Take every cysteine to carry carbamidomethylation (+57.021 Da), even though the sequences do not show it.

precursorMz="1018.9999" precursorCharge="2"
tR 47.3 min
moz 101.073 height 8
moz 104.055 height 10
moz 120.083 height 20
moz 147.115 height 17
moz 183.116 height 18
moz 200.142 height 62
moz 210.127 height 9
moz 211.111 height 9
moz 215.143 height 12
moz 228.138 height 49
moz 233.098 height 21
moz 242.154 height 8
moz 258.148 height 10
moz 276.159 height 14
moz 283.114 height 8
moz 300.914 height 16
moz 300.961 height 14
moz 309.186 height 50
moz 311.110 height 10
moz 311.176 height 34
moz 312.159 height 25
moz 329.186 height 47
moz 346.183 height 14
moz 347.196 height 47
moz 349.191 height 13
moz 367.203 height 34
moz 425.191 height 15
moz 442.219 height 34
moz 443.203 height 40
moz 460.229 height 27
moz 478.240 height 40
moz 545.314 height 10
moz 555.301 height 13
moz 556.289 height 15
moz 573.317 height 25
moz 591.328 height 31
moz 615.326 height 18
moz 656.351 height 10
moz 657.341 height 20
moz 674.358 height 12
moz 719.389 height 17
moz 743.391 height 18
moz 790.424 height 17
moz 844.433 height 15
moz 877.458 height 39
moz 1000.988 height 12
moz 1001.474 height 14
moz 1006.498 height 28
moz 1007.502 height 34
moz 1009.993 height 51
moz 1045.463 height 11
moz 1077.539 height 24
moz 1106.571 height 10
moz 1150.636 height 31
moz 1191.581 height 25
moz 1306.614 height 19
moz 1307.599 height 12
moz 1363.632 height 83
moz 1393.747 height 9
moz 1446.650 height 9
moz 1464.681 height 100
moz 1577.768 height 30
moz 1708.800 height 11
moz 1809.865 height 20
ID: QVTMLTGDNAESAQLMAEK, probability 99%
Modifications: none
Calculated mass: 2035.9554 Da
Precursor error: +14.6 ppm
Intensity explained: 76%
Bond coverage: 17 of 18
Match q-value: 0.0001
Residues the ladder does not order: Q1-V2
Ions assigned: a1 = 101.073; immonium M = 104.055; y1 = 147.115; a2 = 200.142; b2-H2O = 210.127; b2-NH3 = 211.111; int. LT = 215.143; b2 = 228.138; int. TM = 233.098; int. QL = 242.154; y2-H2O = 258.148; y2 = 276.159; b3-H2O = 311.176; b3-NH3 = 312.159; b3 = 329.186; int. TML = 346.183; y3 = 347.196; b4-H2O = 442.219; b4-NH3 = 443.203; b4 = 460.229; y4 = 478.240; b5-H2O = 555.301; b5-NH3 = 556.289; b5 = 573.317; y5 = 591.328; b6-H2O = 656.351; b6-NH3 = 657.341; b6 = 674.358; y6 = 719.389; y7 = 790.424; y8 = 877.458; y9 = 1006.498; y9 isotope = 1007.502; parent-H2O++ = 1009.993; y10 = 1077.539; y11 = 1191.581; y12 = 1306.614; y13 = 1363.632; y14 = 1464.681; y15 = 1577.768; y16 = 1708.800; y17 = 1809.865

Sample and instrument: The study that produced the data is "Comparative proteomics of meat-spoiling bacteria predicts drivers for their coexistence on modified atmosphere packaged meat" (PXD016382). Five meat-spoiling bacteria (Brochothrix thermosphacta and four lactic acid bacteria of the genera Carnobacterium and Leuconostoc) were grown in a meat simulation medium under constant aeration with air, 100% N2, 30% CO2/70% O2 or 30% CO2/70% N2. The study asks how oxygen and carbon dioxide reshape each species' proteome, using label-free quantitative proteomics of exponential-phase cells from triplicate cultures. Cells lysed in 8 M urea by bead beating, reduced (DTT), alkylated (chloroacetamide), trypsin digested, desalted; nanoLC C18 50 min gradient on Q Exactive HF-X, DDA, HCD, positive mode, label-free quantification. Conditions of this sample: material: bacterial cells; medium: meat simulation medium; time: exponential growth phase. Proteins were digested with trypsin. How were the spectra acquired? On Q Exactive HF-X, using HCD.